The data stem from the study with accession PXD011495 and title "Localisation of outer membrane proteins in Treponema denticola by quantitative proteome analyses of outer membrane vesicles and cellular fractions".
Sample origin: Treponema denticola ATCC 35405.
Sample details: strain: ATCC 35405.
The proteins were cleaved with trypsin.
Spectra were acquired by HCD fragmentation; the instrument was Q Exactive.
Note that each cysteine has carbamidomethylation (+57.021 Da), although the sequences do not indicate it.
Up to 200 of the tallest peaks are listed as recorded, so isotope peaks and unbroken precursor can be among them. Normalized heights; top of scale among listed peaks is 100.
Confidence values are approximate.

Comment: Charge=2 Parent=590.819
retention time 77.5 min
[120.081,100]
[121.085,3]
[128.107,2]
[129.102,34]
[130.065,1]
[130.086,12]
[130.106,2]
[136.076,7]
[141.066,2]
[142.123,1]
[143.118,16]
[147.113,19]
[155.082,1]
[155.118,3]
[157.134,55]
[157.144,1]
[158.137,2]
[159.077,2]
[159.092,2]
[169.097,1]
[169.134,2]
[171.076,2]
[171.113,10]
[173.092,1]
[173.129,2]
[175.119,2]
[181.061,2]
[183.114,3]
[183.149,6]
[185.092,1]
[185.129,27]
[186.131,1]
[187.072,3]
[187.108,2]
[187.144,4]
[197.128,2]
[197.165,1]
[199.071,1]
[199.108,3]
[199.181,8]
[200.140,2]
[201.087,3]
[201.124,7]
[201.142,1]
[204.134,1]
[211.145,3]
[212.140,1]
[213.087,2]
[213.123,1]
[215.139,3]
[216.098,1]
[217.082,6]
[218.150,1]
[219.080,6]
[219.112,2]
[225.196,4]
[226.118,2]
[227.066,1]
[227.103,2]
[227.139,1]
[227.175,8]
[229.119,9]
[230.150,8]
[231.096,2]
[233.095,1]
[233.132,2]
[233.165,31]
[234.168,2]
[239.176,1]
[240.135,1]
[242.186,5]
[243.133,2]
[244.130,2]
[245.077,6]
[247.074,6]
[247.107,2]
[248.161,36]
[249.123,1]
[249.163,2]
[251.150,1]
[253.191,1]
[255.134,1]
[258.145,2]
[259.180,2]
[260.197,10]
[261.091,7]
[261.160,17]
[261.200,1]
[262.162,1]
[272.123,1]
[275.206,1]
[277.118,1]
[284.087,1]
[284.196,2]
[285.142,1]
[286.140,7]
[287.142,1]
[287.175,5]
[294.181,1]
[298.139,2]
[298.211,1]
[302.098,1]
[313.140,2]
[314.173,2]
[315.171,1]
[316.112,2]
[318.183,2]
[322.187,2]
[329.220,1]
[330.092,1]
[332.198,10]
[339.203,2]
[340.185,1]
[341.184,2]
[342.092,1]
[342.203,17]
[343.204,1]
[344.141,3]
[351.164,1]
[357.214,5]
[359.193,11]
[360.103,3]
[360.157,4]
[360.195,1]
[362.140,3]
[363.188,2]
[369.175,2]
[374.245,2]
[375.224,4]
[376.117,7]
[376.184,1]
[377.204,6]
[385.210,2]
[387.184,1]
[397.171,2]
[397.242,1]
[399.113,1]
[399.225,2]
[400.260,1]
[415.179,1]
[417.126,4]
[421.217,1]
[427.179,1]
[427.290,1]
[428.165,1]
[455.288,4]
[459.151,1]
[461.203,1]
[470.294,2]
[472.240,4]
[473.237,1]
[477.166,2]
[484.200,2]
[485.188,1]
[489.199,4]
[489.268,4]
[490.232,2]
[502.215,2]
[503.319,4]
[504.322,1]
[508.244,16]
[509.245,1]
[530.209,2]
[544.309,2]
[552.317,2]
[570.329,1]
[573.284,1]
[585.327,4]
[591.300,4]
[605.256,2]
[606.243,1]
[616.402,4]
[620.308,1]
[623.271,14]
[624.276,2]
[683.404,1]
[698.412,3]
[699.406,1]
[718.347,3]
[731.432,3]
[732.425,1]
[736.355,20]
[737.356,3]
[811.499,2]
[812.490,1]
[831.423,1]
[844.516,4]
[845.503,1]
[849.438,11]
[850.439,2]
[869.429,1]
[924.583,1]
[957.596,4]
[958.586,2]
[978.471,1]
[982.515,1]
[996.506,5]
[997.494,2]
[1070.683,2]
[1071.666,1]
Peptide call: ALFLLDMETK - high, 99%
Molecular formula: C54H89N11O16S
Calculated mass: 1179.6209 Da
Explained intensity: 63%
Cleavages seen: 8 of 9
Protein match: Peptidase S9 prolyl oligopeptidase catalytic domain-containing protein (TDE_0100, Q73RI8)
Position in protein: 44-53
Protein's organism: Treponema denticola
Stretches of unproven order: A1-L2
Peaks accounted for:
- immonium F, 120.081
- immonium F+i, 121.085
- y(1)-18, 129.102
- y(1)-17, 130.086
- y(1)-18+i, 130.106
- y(1), 147.113
- a(2), 157.134
- a(2)+i, 158.137
- b(2), 185.129
- b(2)+i, 186.131
- int(LL-28), 199.181
- int(LD-28), 201.124
- int(ET-18), 213.087
- int(DM-28), 219.080
- int(LL), 227.175
- int(LD), 229.119
- y(2)-18, 230.150
- int(ET), 231.096
- int(ME-28), 233.095
- int(LF-28), 233.165
- int(LF-28)+i, 234.168
- int(DM), 247.074
- y(2), 248.161
- y(2)+i, 249.163
- int(ME), 261.091
- int(LF), 261.160
- int(LF)+i, 262.162
- b(3), 332.198
- int(LLD), 342.203
- int(LLD)+i, 343.204
- y(3)-18, 359.193
- int(LDM), 360.157
- y(3)-18+i, 360.195
- int(MET), 362.140
- int(LFL), 374.245
- int(DME), 376.117
- y(3), 377.204
- int(DMET), 477.166
- int(LDME), 489.199
- int(FLLD), 489.268
- y(4)-18, 490.232
- y(4), 508.244
- y(4)+i, 509.245
- y(5)-18, 605.256
- y(5)-17, 606.243
- y(5), 623.271
- y(5)+i, 624.276
- y(6)-18, 718.347
- y(6), 736.355
- y(6)+i, 737.356
- y(7)-18, 831.423
- y(7), 849.438
- y(7)+i, 850.439
- y(8), 996.506